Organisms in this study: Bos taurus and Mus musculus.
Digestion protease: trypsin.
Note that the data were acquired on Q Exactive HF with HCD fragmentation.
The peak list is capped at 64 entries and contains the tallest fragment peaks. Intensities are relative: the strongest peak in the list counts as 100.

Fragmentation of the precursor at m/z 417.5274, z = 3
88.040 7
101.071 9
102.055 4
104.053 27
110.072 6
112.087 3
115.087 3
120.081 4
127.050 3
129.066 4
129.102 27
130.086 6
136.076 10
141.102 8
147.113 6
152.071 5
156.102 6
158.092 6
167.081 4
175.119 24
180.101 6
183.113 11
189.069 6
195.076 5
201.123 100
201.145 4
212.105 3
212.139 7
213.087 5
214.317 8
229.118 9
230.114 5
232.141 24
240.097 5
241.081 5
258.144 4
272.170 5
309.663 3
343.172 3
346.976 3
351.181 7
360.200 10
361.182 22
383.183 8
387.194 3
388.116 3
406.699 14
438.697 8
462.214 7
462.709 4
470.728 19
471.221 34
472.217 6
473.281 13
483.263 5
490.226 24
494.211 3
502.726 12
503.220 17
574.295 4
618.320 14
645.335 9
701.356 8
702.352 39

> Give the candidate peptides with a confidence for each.
DLQEM[Oxidation]KEEGR 99%

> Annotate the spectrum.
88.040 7 a1+
101.071 9 imm Q
102.055 4 imm E
104.053 27 imm M
110.072 6 unassigned
112.087 3 imm R-NH3
115.087 3 unassigned
120.081 4 unassigned
127.050 3 unassigned
129.066 4 unassigned
129.102 27 unassigned
130.086 6 unassigned
136.076 10 unassigned
141.102 8 unassigned
147.113 6 unassigned
152.071 5 unassigned
156.102 6 unassigned
158.092 6 y1-NH3+
167.081 4 unassigned
175.119 24 y1+
180.101 6 unassigned
183.113 11 unassigned
189.069 6 unassigned
195.076 5 unassigned
201.123 100 a2+
201.145 4 unassigned
212.105 3 unassigned
212.139 7 unassigned
213.087 5 unassigned
214.317 8 unassigned
229.118 9 b2+
230.114 5 unassigned
232.141 24 y2+
240.097 5 unassigned
241.081 5 unassigned
258.144 4 internal KE
272.170 5 unassigned
309.663 3 y5++
343.172 3 y3-H2O+
346.976 3 unassigned
351.181 7 y6-CH4SO++
360.200 10 unassigned
361.182 22 y3+
383.183 8 y6++
387.194 3 unassigned
388.116 3 unassigned
406.699 14 unassigned
438.697 8 y7-H2O++
462.214 7 unassigned
462.709 4 unassigned
470.728 19 unassigned
471.221 34 unassigned
472.217 6 y4-H2O+
473.281 13 unassigned
483.263 5 unassigned
490.226 24 y4+
494.211 3 unassigned
502.726 12 y8-H2O++
503.220 17 y8-NH3++
574.295 4 unassigned
618.320 14 y5+
645.335 9 unassigned
701.356 8 y6-CH4SO+
702.352 39 unassigned

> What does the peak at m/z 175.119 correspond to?
At m/z 175.119 the ion is y1+, which denotes the last residue (R), charge 1+.

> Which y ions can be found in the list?
y1, y2, y3, y4, y5 and y6.

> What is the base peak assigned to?
That peak, m/z 201.123, is a2+: the first 2 residues (DL), charge 1+, minus CO.

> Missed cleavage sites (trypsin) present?
Missed cleavage count: 1; located after K6.